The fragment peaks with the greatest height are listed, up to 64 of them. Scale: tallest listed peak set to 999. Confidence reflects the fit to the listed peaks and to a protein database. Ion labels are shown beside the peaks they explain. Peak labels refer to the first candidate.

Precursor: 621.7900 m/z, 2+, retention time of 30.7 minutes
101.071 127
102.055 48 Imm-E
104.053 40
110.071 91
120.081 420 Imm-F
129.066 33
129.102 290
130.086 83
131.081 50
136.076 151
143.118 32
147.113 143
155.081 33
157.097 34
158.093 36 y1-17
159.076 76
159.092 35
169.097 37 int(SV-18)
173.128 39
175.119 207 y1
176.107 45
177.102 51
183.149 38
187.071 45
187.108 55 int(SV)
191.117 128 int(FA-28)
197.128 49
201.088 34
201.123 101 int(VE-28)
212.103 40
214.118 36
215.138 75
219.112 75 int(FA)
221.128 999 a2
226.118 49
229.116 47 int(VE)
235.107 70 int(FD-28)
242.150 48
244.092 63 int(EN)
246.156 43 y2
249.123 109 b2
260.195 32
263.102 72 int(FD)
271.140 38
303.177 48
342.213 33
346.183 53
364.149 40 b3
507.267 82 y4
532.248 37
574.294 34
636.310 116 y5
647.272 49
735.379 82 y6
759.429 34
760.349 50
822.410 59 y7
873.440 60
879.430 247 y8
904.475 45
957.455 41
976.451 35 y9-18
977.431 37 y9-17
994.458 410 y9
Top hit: TFDGSVENFAR (confidence 99%)
PTMs: none
Calculated mass: 1241.5677 Da
Backbone bonds with an ion: 8 of 10
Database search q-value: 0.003
Residues whose order the peaks leave open: T1-F2, N8-F9

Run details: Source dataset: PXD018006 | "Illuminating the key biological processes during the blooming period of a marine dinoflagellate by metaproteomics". The biological source of the sample is Prorocentrum donghaiense. Experimental condition: material: cells (field phytoplankton); setting: coastal sea, dinoflagellate bloom area; extract: tryptic peptides, high-pH reversed-phase fraction. Proteins were proteolysed with trypsin. Instrument used: Q Exactive HF. Fragmentation used: HCD.